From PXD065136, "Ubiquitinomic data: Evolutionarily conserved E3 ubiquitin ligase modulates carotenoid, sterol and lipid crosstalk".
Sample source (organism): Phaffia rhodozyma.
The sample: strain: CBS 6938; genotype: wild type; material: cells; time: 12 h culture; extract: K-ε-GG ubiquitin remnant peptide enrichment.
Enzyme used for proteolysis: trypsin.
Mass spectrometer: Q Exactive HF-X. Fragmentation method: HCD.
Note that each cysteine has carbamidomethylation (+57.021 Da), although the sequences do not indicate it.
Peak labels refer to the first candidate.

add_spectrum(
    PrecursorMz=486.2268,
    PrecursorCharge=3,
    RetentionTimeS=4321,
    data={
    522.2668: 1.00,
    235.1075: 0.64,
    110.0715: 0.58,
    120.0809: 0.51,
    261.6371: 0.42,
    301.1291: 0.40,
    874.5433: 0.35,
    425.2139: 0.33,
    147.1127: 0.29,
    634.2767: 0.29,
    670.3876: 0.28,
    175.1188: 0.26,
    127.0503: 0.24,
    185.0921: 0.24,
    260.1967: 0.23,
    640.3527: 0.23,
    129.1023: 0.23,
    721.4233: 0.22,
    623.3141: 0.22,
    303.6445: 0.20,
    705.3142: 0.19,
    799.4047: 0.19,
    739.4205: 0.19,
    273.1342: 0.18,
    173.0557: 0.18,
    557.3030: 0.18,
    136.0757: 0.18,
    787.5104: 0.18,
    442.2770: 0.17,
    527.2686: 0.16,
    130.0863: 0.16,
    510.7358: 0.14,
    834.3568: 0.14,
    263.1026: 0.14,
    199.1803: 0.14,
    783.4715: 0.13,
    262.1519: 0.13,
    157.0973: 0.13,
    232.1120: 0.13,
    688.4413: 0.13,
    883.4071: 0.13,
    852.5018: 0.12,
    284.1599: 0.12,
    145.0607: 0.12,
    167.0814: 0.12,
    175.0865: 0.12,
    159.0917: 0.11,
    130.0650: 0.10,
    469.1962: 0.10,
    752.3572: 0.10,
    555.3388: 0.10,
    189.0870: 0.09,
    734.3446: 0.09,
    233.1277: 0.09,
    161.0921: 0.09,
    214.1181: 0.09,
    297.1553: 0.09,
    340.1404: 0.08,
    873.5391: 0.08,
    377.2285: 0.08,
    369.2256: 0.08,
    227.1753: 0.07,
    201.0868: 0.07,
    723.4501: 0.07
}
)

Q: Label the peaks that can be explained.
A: y1 = 175.1188, y2 = 262.1519, y3 = 425.2139, y4 = 522.2668, y4++ = 261.6371, y5 = 623.3141, y6 = 752.3572, b2 = 301.1291, b4 = 634.2767, b5 = 705.3142, b6 = 834.3568, y5-NH3++ = 303.6445, y6-H2O = 734.3446, b3-H2O = 469.1962, a2 = 273.1342, internal AE = 201.0868, H immonium = 110.0715, F immonium = 120.0809, Y immonium = 136.0757, W immonium = 159.0917

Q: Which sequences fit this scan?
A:
1) HYWFAETPYSR (prob. 99%)